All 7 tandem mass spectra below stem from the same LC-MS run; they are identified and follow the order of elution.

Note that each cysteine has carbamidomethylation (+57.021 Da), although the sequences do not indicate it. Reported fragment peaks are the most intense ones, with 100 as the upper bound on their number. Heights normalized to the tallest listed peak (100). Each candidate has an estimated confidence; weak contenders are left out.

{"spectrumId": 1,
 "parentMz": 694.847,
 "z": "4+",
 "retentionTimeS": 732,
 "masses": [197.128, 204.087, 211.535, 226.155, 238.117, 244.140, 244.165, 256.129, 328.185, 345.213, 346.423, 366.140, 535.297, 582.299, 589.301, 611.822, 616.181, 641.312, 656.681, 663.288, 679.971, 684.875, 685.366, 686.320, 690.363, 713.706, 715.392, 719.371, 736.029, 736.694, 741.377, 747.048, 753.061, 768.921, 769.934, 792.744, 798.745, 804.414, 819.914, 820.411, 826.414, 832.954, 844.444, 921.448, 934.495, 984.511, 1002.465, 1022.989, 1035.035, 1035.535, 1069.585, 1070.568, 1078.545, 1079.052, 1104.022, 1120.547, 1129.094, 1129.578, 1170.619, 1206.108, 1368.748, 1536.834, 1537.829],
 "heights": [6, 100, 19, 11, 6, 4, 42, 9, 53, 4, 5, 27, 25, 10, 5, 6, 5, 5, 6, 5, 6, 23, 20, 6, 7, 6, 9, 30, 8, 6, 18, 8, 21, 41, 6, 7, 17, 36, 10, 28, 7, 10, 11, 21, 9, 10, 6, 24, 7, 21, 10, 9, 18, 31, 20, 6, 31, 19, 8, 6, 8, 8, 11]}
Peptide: GPTSTTSDKPAPTTPKETAPTTPK, carrying O-linked sugar of composition HexNAc1Hex1 (+365.132 Da) at an undetermined site (fairly confident, 90%)
Neutral mass: 2775.359 Da
Fragment ions: oxonium HexNAc at 204.087, y2-H2O at 226.155, b3-H2O at 238.117, y2 at 244.165, b3 at 256.129, y3-NH3 at 328.185, y3 at 345.213, oxonium HexHexNAc at 366.140, y10^2 at 535.297, y19^3 at 656.681, y13^2 at 684.875, y20^3 at 690.363, y7 at 715.392, y21^3 at 719.371, y22^3 at 753.061, y15^2 at 768.921, Y0^3 at 804.414, y8-H2O at 826.414, y16^2 at 832.954, y8 at 844.444, y19^2 at 984.511, y20^2 at 1035.035, y10 at 1069.585, y21^2 at 1078.545, y21^2 isotope at 1079.052, y22-NH3^2 at 1120.547, y22^2 at 1129.094, y11 at 1170.619, Y0^2 at 1206.108, y13 at 1368.748, y15 at 1536.834, y15 isotope at 1537.829

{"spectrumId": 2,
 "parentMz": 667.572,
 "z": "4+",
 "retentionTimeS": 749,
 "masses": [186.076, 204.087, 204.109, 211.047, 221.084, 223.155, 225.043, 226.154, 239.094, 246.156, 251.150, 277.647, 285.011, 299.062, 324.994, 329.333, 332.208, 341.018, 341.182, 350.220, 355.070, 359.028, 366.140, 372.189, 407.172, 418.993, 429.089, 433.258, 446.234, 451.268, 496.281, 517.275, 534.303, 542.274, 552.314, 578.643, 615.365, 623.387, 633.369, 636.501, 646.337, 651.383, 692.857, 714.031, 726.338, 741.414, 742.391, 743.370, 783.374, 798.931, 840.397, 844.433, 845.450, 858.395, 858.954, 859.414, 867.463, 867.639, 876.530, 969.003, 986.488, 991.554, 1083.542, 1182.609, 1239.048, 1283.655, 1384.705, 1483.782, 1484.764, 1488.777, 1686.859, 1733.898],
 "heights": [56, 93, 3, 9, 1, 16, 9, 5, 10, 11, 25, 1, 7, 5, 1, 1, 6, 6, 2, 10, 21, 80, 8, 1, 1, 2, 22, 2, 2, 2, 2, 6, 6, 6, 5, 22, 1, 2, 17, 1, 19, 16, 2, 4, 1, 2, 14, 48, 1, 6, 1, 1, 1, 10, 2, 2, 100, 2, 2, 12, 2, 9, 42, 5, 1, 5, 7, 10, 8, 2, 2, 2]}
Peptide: HLVTTVPKDPEAAEAR + O-linked sugar of composition HexNAc3Hex2 (+933.344 Da) (site open) (fairly confident, 90%)
Neutral mass: 2666.259 Da
Fragment ions: oxonium HexNAc-H2O at 186.076, oxonium HexNAc at 204.087, a2 at 223.155, int. PK at 226.154, y2 at 246.156, b2 at 251.150, b3-H2O at 332.208, int. PKD at 341.182, b3 at 350.220, oxonium HexHexNAc at 366.140, y7^2 at 372.189, b4-H2O at 433.258, y4 at 446.234, b4 at 451.268, b9^2 at 496.281, y5 at 517.275, b5-H2O at 534.303, y10^2 at 542.274, b5 at 552.314, Y0^3 at 578.643, a6 at 623.387, b6-H2O at 633.369, Y1^3 at 646.337, b6 at 651.383, y13^2 at 692.857, y7-NH3 at 726.338, y14^2 at 742.391, y7 at 743.370, y15^2 at 798.931, y8 at 858.395, Y0^2 at 867.463, b8 at 876.530, Y1^2 at 969.003, y9 at 986.488, b9 at 991.554, y10 at 1083.542, y11 at 1182.609, y12 at 1283.655, y13 at 1384.705, y14 at 1483.782, b14 at 1488.777

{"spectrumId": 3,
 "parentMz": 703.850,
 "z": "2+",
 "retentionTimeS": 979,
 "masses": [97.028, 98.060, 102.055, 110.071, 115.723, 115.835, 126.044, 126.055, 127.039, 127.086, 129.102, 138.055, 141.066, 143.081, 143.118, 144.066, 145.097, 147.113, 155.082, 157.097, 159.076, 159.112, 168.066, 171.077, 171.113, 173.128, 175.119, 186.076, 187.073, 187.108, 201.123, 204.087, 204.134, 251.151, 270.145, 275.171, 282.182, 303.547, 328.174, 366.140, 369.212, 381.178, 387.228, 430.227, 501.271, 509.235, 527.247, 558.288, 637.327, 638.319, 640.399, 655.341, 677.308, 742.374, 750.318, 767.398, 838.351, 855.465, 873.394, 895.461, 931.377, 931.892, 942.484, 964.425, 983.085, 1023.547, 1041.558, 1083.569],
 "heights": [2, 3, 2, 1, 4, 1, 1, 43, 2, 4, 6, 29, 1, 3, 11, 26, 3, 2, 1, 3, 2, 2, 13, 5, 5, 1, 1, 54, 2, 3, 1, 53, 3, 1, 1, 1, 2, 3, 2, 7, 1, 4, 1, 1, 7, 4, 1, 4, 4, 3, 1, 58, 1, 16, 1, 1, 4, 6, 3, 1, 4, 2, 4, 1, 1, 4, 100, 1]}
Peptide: VSLSPGPEQK, carrying O-linked sugar of composition HexNAc1Hex1 (+365.132 Da) at an undetermined site (fairly confident, 90%)
Neutral mass: 1405.685 Da
Fragment ions: imm. E at 102.055, int. PG-CO at 127.086, y1-H2O at 129.102, oxonium HexNAc fragment at 138.055, oxonium HexNAc fragment at 144.066, y1 at 147.113, int. PG at 155.082, a2 at 159.112, oxonium HexNAc-2H2O at 168.066, int. SL-CO at 173.128, oxonium HexNAc-H2O at 186.076, b2 at 187.108, int. SL at 201.123, oxonium HexNAc at 204.087, y2 at 275.171, b3-H2O at 282.182, y6^2 at 328.174, oxonium HexHexNAc at 366.140, b4-H2O at 369.212, int. PGPE at 381.178, b4 at 387.228, y4 at 501.271, int. PGPEQ at 509.235, y5 at 558.288, y6-H2O at 637.327, y6-NH3 at 638.319, y6 at 655.341, y7 at 742.374, b8 at 767.398, y8 at 855.465, b9 at 895.461, y9 at 942.484, Y0 at 1041.558

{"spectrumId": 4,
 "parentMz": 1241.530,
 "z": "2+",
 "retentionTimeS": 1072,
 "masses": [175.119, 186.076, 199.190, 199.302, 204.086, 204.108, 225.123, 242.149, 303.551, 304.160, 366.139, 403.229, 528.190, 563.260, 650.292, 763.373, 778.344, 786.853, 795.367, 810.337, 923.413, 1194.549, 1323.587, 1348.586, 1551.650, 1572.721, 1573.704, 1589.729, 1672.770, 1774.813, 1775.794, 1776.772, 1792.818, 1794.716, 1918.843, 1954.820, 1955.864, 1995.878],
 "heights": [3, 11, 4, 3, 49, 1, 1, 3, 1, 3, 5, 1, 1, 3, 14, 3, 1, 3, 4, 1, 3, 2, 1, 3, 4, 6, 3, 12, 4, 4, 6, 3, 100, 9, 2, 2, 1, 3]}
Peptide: LQNNENN(+892.32)ISCVER (fairly confident, 90%)
Neutral mass: 2481.045 Da
Fragment ions: y1 at 175.119, oxonium HexNAc-H2O at 186.076, oxonium HexNAc at 204.086, b2-NH3 at 225.123, b2 at 242.149, y2 at 304.160, oxonium HexHexNAc at 366.139, y3 at 403.229, oxonium Hex2HexNAc at 528.190, y4 at 563.260, y5 at 650.292, y6 at 763.373, Y0^2 at 795.367, b7-NH3 at 810.337, b8-NH3 at 923.413, y11 at 1348.586, Y0 at 1589.729, Y1 at 1792.818, Y2 at 1995.878

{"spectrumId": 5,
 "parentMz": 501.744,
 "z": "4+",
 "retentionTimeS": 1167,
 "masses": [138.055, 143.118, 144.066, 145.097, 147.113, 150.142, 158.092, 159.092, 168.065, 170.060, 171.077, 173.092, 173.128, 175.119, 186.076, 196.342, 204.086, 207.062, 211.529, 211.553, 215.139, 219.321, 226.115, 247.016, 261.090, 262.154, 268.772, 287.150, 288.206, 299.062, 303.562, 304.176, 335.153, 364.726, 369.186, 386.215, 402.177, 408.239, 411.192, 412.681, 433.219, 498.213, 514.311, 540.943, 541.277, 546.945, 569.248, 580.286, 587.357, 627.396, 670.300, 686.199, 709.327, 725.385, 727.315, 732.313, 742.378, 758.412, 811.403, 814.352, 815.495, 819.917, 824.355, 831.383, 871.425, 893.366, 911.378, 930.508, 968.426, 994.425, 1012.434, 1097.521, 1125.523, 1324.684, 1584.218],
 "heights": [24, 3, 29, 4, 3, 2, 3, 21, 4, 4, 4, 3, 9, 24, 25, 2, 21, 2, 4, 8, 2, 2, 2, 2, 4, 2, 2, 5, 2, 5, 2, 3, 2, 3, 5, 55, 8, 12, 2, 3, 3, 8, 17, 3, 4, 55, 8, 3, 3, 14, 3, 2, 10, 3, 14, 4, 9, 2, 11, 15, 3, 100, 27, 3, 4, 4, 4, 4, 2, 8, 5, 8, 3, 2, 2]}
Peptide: FREFEDSTLKPNR + O-linked sugar of composition HexNAc1Hex1 (+365.132 Da) (site open) (fairly confident, 90%)
Neutral mass: 2002.947 Da
Fragment ions: oxonium HexNAc fragment at 138.055, oxonium HexNAc fragment at 144.066, y1-NH3 at 158.092, oxonium HexNAc-2H2O at 168.065, y1 at 175.119, oxonium HexNAc-H2O at 186.076, oxonium HexNAc at 204.086, int. TL at 215.139, b2-NH3 at 287.150, b2 at 304.176, y6^2 at 364.726, y3-NH3 at 369.186, y3 at 386.215, y7^2 at 408.239, b6^2 at 412.681, b3 at 433.219, b8-NH3^2 at 498.213, y4 at 514.311, Y0^3 at 546.945, b4 at 580.286, y5 at 627.396, b5 at 709.327, Y0^2 at 819.917, b6 at 824.355, b7-H2O at 893.366, b7 at 911.378, y8 at 930.508, b8-H2O at 994.425, b8 at 1012.434, a9 at 1097.521, b9 at 1125.523

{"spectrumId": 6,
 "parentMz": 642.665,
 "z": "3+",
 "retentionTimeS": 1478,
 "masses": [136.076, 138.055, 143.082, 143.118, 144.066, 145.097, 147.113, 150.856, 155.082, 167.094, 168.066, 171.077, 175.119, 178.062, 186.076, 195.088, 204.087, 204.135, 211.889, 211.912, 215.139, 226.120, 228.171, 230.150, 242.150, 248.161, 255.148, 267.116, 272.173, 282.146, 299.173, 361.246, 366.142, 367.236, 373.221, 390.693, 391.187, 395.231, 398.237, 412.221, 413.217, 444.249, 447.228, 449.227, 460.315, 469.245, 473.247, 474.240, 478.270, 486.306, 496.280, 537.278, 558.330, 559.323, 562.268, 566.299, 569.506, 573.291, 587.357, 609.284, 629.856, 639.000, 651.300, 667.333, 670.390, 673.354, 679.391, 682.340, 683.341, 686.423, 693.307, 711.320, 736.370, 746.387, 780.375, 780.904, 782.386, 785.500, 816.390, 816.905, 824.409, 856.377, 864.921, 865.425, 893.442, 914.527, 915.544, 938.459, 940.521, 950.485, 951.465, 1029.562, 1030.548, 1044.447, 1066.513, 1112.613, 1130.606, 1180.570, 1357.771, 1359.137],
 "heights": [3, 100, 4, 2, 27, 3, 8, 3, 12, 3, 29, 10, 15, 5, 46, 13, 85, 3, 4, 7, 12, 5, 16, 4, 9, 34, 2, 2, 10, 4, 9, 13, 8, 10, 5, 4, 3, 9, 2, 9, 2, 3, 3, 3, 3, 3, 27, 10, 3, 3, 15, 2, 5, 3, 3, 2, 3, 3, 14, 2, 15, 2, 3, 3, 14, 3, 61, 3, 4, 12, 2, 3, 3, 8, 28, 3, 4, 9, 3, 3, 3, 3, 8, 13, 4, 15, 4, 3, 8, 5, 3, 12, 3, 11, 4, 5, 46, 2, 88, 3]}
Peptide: VKTDEVVTLTPR + O-linked sugar of composition HexNAc2Hex1 (+568.212 Da) (site open) (fairly confident, 90%)
Neutral mass: 1924.973 Da
Fragment ions: oxonium HexNAc fragment at 138.055, oxonium HexNAc fragment at 144.066, oxonium HexNAc-2H2O at 168.066, y1 at 175.119, oxonium HexNAc-H2O at 186.076, oxonium HexNAc at 204.087, int. TL at 215.139, b2 at 228.171, int. KT at 230.150, y2-NH3 at 255.148, y2 at 272.173, oxonium HexHexNAc at 366.142, y3 at 373.221, b4 at 444.249, y4 at 486.306, b5 at 573.291, y5 at 587.357, y11^2 at 629.856, Y0^2 at 679.391, y6 at 686.423, y7 at 785.500, y8 at 914.527, y9 at 1029.562, y10-H2O at 1112.613, y10 at 1130.606, Y0 at 1357.771

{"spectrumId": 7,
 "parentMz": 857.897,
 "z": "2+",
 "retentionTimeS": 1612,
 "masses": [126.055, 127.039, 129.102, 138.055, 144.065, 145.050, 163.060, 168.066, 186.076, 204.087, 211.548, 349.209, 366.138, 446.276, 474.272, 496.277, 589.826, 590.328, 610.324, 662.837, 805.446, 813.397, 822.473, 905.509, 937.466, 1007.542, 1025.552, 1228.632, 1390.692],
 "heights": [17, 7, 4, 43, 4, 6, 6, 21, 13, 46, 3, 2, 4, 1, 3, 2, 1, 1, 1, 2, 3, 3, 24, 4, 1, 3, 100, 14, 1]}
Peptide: VLN(+892.32)FTTK (fairly confident, 90%)
Species: Homo sapiens
Neutral mass: 1713.779 Da
Fragment ions: y1-H2O at 129.102, oxonium HexNAc fragment at 138.055, oxonium HexNAc fragment at 144.065, oxonium HexNAc-2H2O at 168.066, oxonium HexNAc-H2O at 186.076, oxonium HexNAc at 204.087, y3 at 349.209, oxonium HexHexNAc at 366.138, a4 at 446.276, b4 at 474.272, y4 at 496.277, y5 at 610.324, Y0 at 822.473, Y1 at 1025.552, Y2 at 1228.632, Y3 at 1390.692

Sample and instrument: The sample material stems from Homo sapiens. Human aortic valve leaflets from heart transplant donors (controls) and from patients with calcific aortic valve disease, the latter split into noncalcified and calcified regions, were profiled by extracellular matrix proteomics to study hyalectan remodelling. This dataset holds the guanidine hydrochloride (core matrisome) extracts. Recorded for this sample: material: aortic valve leaflet; extract: 4 M guanidine hydrochloride extract (core matrisome), deglycosylated. Protease used: trypsin. Which instrument and fragmentation? Q Exactive HF and HCD.